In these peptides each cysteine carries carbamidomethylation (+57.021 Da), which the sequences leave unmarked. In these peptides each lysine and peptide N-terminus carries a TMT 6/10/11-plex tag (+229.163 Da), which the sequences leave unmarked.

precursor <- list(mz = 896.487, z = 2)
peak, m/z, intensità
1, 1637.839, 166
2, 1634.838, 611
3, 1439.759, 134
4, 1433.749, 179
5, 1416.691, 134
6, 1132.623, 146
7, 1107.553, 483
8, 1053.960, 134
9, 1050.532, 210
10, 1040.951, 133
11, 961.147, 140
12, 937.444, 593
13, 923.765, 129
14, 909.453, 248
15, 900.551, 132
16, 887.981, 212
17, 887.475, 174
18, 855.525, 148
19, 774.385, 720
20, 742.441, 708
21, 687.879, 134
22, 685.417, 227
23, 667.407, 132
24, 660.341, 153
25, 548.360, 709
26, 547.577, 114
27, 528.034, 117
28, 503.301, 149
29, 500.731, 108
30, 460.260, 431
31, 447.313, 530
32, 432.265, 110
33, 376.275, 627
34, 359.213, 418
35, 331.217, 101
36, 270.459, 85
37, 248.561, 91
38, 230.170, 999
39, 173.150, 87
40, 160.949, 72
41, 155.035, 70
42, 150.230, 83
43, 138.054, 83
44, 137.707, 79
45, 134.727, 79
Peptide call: ETAENYLGHTAK
ID confidence: 0.99
Alternative assignments: none
Modified residues: only the fixed ones | Elemental formula: C73[13C]8H128N18[15N]2O25 | Calculated mass: 1790.9569 Da | Matched intensity: 75% | Bonds covered: 10 of 11 | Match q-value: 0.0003 | Species: Homo sapiens | Measured neutral mass: 1790.959 Da | Stretches of unproven order: A3-E4
Fragment assignments: {"376.275": "y1", "447.313": "y2", "548.360": "y3", "685.417": "y4", "742.441": "y5", "855.525": "y6", "1132.623": "y8", "1433.749": "y11", "359.213": "b1", "460.260": "b2", "660.341": "b4", "774.385": "b5", "937.444": "b6", "1050.532": "b7", "1107.553": "b8", "1416.691": "b11", "667.407": "y4-H2O", "331.217": "a1", "432.265": "a2", "503.301": "a3", "909.453": "a6", "887.475": "prec-H2O(2+)", "887.981": "prec-NH3(2+)", "230.170": "intact tag"}

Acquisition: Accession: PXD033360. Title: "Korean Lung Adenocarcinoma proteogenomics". organism=Homo sapiens. Recorded for this sample: material: lung tissue; clinical group: never-smoker lung adenocarcinoma without EGFR or ALK alteration; extract: tryptic peptides, high-pH reversed-phase fraction, global proteome; fraction: 5. Proteolysis: trypsin. Which instrument and fragmentation? Q Exactive and HCD.